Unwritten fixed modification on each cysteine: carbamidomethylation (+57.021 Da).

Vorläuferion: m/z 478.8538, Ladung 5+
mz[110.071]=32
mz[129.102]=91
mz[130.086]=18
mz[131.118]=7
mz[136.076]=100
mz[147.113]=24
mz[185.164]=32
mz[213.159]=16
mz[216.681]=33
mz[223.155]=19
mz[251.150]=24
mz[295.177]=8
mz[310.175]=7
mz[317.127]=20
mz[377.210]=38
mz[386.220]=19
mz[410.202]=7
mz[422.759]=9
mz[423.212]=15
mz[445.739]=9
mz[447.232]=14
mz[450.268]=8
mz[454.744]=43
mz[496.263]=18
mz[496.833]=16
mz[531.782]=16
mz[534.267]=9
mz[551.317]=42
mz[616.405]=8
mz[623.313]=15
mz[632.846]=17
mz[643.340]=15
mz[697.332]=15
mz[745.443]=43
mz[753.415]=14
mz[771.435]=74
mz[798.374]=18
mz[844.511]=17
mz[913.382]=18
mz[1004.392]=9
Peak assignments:
mz,ion
110.07,imm. H
129.10,y1-H2O
130.09,y1-NH3
136.08,imm. Y
147.11,y1
223.16,a2
251.15,b2
295.18,b5-H2O++
386.22,y6++
445.74,b8-H2O++
450.27,y7++
454.74,b8++
551.32,y9++
632.85,y10++
771.44,y6
Assignment: HIIDKETAM[+15.9949]AYTTKPEELRK
Confidence: 90%
Runners-up: none
PTMs: oxidation on M9 | Elemental formula: C104H172N28O34S | Calculated monoisotopic mass: 2389.2311 Da | Cleavages seen: 7 of 19 | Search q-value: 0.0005 | Observed mass: 2389.233 Da | Residues whose order the peaks leave open: H1-I2, I3-A8, M9-A10, P15-R19

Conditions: Sample species: Nautilia sp. PV-1. Sample details: strain: PV-1; material: cells; genome: NZ_CP026530. Enzyme used for proteolysis: trypsin. The experiment used Q Exactive HF as its mass spectrometer.